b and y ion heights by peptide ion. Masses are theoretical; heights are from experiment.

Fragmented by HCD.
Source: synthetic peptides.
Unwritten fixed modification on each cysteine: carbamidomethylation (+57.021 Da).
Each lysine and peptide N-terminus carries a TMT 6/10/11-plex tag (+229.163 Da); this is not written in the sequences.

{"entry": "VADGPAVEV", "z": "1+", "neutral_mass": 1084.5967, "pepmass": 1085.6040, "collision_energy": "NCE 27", "peakList": [[329.239,15,"b1"],[400.276,14,"b2"],[514.287,4,"y5"],[515.303,100,"b3"],[571.309,2,"y6"],[572.324,15,"b4"],[669.377,2,"b5"],[740.414,18,"b6"],[757.373,4,"y8"],[839.482,38,"b7"],[968.525,26,"b8"]]}

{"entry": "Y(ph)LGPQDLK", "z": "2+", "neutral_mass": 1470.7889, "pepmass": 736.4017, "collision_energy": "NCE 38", "peakList": [[376.276,56,"y1"],[415.253,3,"y5++"],[473.200,77,"b1"],[489.360,100,"y2"],[586.284,28,"b2"],[604.387,18,"y3"],[643.305,30,"b3"],[732.445,4,"y4"],[740.358,2,"b4"],[829.498,20,"y5"],[868.417,6,"b5"],[886.520,27,"y6"],[983.444,35,"b6"],[999.604,16,"y7"],[1096.528,6,"b7"]]}

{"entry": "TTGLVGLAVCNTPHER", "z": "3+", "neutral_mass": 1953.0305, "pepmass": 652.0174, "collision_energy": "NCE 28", "peakList": [[175.119,13,"y1"],[269.640,5,"y4++"],[304.162,9,"y2"],[320.164,3,"y5++"],[331.218,1,"b1"],[377.186,4,"y6++"],[441.220,4,"y3"],[457.201,28,"y7++"],[489.287,6,"b3"],[506.735,30,"y8++"],[538.273,60,"y4"],[542.254,18,"y9++"],[598.796,6,"y10++"],[602.371,32,"b4"],[627.306,8,"y11++"],[639.321,20,"y5"],[701.440,26,"b5"],[753.364,33,"y6"],[758.461,100,"b6"],[825.945,5,"b14++"],[871.545,23,"b7"],[890.467,5,"b15++"],[913.394,64,"y7"],[942.582,36,"b8"],[1012.463,28,"y8"],[1041.651,13,"b9"],[1083.500,19,"y9"],[1253.606,3,"y11"]]}

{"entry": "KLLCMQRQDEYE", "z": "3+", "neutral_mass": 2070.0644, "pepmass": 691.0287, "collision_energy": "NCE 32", "peakList": [[148.060,79,"y1"],[294.218,68,"b1++"],[311.124,64,"y2"],[350.760,93,"b2++"],[407.302,100,"b3++"],[487.317,57,"b4++"],[552.837,36,"b5++"],[587.428,18,"b1"],[616.867,46,"b6++"],[694.917,18,"b7++"],[700.512,7,"b2"],[758.946,7,"b8++"],[816.460,36,"b9++"],[839.353,7,"y6"],[880.981,68,"b10++"],[962.513,18,"b11++"],[967.412,7,"y7"],[1098.452,14,"y8"],[1258.483,29,"y9"],[1371.567,11,"y10"],[1484.651,11,"y11"]]}

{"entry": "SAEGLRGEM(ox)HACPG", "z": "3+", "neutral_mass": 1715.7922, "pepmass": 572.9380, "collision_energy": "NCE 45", "peakList": [[173.092,80,"y2"],[317.202,7,"b1"],[333.123,7,"y3"],[388.239,9,"b2"],[422.248,8,"b6++"],[450.759,5,"b7++"],[515.280,100,"b8++"],[517.282,13,"b3"],[574.303,14,"b4"],[588.798,24,"b9++"],[657.327,3,"b10++"],[687.387,7,"b5"],[1029.553,4,"b8"]]}

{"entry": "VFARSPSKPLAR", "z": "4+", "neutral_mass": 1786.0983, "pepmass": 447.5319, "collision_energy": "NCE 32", "peakList": [[175.119,47,"y1"],[228.650,3,"y4++"],[246.156,2,"y2"],[329.239,17,"b1"],[333.217,6,"y7+++"],[352.226,43,"b4++"],[359.240,2,"y3"],[395.742,16,"b5++"],[407.279,9,"y5++"],[414.261,4,"y9+++"],[437.940,2,"y10+++"],[444.612,44,"b8+++"],[450.795,20,"y6++"],[456.293,22,"y4"],[476.307,24,"b2"],[476.962,3,"b9+++"],[486.963,11,"y11+++"],[487.785,2,"b7++"],[499.321,100,"y7++"],[514.657,45,"b10+++"],[538.336,70,"b11+++"],[542.837,68,"y8++"],[547.344,19,"b3"],[714.940,3,"b9++"],[729.941,8,"y11++"]]}

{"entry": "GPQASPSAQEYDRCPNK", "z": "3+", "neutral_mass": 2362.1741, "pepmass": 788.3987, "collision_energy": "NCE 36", "peakList": [[287.192,36,"b1"],[294.189,5,"y3++"],[374.205,3,"y4++"],[376.276,17,"y1"],[452.255,100,"y5++"],[490.319,6,"y2"],[509.769,3,"y6++"],[512.303,22,"b3"],[583.340,33,"b4"],[587.371,59,"y3"],[591.300,30,"y7++"],[655.822,5,"y8++"],[670.372,59,"b5"],[719.851,5,"y9++"],[747.402,30,"y4"],[755.370,5,"y10++"],[798.885,5,"y11++"],[808.897,22,"b13++"],[847.412,49,"y12++"],[854.457,13,"b7"],[888.912,10,"b14++"],[890.928,32,"y13++"],[903.503,16,"y5"],[925.494,17,"b8"],[926.446,30,"y14++"],[990.476,5,"y15++"],[994.460,11,"b16++"],[1018.530,3,"y6"],[1039.002,43,"y16++"],[1053.553,13,"b9"],[1181.594,5,"y7"],[1182.595,24,"b10"],[1310.636,5,"y8"],[1438.695,2,"y9"],[1460.686,29,"b12"],[1693.817,13,"y12"],[1780.849,6,"y13"],[1851.886,3,"y14"]]}

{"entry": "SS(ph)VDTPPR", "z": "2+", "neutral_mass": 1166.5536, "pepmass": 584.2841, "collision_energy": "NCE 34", "peakList": [[175.119,17,"y1"],[272.172,4,"y2"],[317.202,5,"b1"],[369.224,29,"y3"],[470.272,100,"y4"],[484.201,4,"b2"],[585.299,3,"y5"],[684.367,9,"y6"],[698.296,25,"b4"],[799.344,3,"b5"]]}

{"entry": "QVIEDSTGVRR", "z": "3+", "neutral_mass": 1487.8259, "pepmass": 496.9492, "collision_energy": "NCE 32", "peakList": [[175.119,22,"y1"],[294.682,3,"y5++"],[331.220,2,"y2"],[338.198,100,"y6++"],[358.229,17,"b1"],[395.712,19,"y7++"],[457.297,40,"b2"],[460.233,5,"y8++"],[487.310,7,"y4"],[516.775,3,"y9++"],[566.309,7,"y10++"],[570.381,19,"b3"],[657.864,22,"b10++"],[675.390,8,"y6"],[699.424,19,"b4"],[790.417,5,"y7"],[814.451,61,"b5"],[901.483,4,"b6"],[919.459,3,"y8"],[1059.552,2,"b8"]]}